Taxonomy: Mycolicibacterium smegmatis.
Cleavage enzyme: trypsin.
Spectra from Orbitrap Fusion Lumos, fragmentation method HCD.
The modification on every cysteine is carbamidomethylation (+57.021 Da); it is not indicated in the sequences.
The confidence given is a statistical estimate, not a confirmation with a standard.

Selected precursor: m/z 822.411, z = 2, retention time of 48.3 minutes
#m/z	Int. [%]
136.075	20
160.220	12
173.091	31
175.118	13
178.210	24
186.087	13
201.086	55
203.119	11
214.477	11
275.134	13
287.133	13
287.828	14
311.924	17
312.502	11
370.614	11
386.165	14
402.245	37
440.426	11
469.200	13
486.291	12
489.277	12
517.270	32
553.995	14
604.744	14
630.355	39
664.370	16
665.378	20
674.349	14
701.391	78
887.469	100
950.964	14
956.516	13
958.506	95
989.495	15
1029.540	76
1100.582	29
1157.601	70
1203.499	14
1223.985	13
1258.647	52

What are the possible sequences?
* AEGQTGAAAWALDNLR, almost certain

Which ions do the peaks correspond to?
173.091: a2
175.118: y1
186.087: internal-GQ
201.086: b2
287.133: internal-GQT
386.165: b4
402.245: y3
469.200: b5-H2O
517.270: y4
630.355: y5
701.391: y6
887.469: y7
958.506: y8
1029.540: y9
1100.582: y10
1157.601: y11
1258.647: y12

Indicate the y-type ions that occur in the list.
y1, y3, y4, y5, y6, y7, y8, y9, y10, y11 and y12.

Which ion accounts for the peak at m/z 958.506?
Ion: y8. m/z: 958.506. Corresponds to the last 8 residues (AWALDNLR), charge 1+.

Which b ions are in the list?
b2 and b4.